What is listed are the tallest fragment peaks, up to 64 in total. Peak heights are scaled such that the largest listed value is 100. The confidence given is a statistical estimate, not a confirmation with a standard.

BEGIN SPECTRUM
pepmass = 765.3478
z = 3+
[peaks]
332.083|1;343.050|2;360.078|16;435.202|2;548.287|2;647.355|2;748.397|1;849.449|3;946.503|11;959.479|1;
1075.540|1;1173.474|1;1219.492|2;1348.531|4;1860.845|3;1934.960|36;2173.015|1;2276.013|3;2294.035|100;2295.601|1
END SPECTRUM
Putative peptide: C[Cysteinyl]HPGYKPTTDEPTTVIC[Carbamidomethyl]QK
ID confidence: about even, 40%
Precursor neutral mass: 2293.022 Da
Assignments:
a2: 332.083
b2: 360.078
y3: 435.202
y4: 548.287
y5: 647.355
y6: 748.397
y7: 849.449
y8: 946.503
y9: 1075.540
b10: 1219.492
b11: 1348.531
y17: 1934.960
p: 2294.035

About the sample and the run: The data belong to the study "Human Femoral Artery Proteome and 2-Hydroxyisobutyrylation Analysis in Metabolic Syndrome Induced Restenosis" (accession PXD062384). In terms of species, the sample is from Homo sapiens. Digested with trypsin. Acquisition instrument: timsTOF Pro. Multiply charged fragments may be listed at their singly charged m/z, since the data were charge-deconvoluted.